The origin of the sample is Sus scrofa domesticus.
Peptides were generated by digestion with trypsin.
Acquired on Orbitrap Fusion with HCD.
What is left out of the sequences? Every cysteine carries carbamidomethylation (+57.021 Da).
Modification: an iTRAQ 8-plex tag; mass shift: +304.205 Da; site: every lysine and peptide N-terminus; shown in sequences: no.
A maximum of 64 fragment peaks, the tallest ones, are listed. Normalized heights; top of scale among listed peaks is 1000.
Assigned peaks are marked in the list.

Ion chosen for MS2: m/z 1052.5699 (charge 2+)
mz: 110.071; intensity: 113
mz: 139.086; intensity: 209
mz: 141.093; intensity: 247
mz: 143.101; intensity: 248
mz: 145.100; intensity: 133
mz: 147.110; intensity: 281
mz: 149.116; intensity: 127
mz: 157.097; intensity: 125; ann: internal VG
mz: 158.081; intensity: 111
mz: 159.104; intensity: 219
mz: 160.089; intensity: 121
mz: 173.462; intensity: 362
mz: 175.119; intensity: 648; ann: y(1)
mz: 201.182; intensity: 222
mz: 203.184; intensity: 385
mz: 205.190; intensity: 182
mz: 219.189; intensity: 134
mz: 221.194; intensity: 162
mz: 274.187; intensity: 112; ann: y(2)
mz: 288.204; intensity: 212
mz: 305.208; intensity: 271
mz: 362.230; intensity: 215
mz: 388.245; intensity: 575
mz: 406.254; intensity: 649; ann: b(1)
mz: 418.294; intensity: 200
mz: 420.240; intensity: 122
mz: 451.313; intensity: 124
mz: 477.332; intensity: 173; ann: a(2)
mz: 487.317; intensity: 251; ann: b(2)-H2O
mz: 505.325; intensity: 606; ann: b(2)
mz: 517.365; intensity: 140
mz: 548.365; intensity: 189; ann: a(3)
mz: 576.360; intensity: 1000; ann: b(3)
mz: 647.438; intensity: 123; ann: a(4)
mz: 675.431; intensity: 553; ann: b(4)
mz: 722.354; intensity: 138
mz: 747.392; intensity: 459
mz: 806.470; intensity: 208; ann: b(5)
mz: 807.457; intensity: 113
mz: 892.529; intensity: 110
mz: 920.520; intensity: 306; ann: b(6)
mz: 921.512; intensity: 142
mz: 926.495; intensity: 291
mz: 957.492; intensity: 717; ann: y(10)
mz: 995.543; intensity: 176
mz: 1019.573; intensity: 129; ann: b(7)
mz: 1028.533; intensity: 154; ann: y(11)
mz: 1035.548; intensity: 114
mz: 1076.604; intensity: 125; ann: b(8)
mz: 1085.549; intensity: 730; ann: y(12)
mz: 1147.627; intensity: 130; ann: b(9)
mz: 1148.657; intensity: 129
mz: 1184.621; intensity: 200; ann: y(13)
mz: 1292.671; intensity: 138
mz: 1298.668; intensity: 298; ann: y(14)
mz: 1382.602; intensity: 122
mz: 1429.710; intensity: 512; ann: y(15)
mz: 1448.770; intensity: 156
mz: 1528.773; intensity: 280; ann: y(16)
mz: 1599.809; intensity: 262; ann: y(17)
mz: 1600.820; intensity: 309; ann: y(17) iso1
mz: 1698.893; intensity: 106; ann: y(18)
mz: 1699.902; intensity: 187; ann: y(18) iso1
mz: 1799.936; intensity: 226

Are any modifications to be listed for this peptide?
No modification to report.

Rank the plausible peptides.
TVAVMNVGAPAAGMNAAVR (99%)

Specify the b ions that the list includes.
b1, b2, b3, b4, b5, b6, b7, b8 and b9.

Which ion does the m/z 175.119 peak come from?
m/z 175.119 is labelled y(1), which refers to the last residue (R), charge 1+.